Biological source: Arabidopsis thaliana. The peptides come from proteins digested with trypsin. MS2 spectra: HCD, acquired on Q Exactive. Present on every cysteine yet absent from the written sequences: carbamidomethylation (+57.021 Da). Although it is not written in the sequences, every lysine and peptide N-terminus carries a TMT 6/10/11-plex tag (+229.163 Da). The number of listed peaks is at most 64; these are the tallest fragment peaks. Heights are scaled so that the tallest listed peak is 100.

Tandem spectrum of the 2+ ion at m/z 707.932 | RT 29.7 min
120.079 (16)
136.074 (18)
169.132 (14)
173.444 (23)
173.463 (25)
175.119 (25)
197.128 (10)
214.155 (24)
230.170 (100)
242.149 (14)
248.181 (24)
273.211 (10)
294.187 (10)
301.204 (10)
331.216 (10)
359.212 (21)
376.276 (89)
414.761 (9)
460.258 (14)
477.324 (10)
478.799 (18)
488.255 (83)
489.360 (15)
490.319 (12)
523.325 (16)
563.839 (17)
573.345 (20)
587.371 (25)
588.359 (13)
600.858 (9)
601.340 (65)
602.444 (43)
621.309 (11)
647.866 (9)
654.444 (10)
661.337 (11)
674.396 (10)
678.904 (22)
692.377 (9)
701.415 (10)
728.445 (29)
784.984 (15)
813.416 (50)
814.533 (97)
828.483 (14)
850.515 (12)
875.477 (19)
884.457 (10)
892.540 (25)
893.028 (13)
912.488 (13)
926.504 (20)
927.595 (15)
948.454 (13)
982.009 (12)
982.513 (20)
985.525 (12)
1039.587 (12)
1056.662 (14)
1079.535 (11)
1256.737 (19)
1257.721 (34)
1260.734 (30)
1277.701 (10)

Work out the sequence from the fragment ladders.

Charge 2+ and m/z 707.932 put the neutral mass of the precursor at 1413.849 Da.

Beginning at water plus a proton (19.018), read the y ions from the C-terminus:
y1 376.276: +357.258 = K(+229.16)
y2 489.360: +113.084 = L/I
y3 602.444: +113.084 = L/I
y5 814.533: +212.089 = a gap that may be D + P (this step gives no order)
y7 1056.662: +242.129 = a gap that may be E + L/I (this step gives no order)
Interval from the last y ion to the full peptide (MH+): 358.19 = E with the terminal +229.16

b ladder from the N-terminus, baseline proton = 1.007:
b1 359.212: +358.205 = E with the terminal +229.16
b2 488.255: +129.043 = E
b3 601.340: +113.085 = L/I
b5 813.416: +212.076 = a gap that may be D + P (this step gives no order)
b6 926.504: +113.088 = L/I
b7 1039.587: +113.083 = L/I
Step from the last b ion to MH+ less water: 357.26 = K(+229.16)

So far the sequence reads EEL[212.076 Da]LLK, with masses in place of the unread parts. Any L could be I.

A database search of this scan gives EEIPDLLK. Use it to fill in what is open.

PD accounts for the 212.076 gap (calc. 212.080).
Calculated mass 1413.848 Da; observed 1413.849 Da.

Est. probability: 0.98
Peaks accounted for: 376.276 [y1], 489.360 [y2], 602.444 [y3], 814.533 [y5], 1056.662 [y7], 359.212 [b1], 488.255 [b2], 601.340 [b3], 813.416 [b5], 926.504 [b6], 1039.587 [b7], 331.216 [a1], 460.258 [a2], 573.345 [a3], 230.170 [intact tag]